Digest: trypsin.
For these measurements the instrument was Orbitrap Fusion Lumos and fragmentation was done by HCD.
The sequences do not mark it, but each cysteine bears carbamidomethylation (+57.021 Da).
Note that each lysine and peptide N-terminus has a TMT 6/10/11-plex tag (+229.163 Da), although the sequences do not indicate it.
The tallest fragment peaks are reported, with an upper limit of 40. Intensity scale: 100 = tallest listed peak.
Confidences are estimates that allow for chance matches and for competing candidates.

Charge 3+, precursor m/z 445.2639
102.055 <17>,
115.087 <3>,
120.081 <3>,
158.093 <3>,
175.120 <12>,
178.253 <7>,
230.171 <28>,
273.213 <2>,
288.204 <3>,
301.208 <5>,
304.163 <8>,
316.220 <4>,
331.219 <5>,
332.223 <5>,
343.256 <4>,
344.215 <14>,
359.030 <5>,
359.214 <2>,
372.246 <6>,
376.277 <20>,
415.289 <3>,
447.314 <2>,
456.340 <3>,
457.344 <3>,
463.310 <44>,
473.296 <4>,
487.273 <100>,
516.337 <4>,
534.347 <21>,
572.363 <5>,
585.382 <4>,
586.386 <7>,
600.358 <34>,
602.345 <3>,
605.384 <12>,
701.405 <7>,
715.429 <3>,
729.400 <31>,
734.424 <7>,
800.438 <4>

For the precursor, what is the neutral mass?
It is 1332.770 Da, since (m/z − 1.00728) × 3 gives that value.

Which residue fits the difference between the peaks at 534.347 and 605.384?
The difference is 71.037, which corresponds to alanine (A), residue mass 71.037.

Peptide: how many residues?
The peptide is 9 residues long.

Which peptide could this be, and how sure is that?
AADIEAASK
Estimated probability: 0.99

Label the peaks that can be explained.
y1 at 376.277 | y2 at 463.310 | y3 at 534.347 | y4 at 605.384 | y5 at 734.424 | b1 at 301.208 | b2 at 372.246 | b3 at 487.273 | b4 at 600.358 | b5 at 729.400 | b6 at 800.438 | y3-H2O at 516.337 | a1 at 273.213 | a4 at 572.363 | a5 at 701.405 | Imm-E at 102.055 | intact tag at 230.171

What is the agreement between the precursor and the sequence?
Calculation gives m/z 445.2624, hence an error of +3.3 ppm.

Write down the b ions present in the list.
b1, b2, b3, b4, b5 and b6.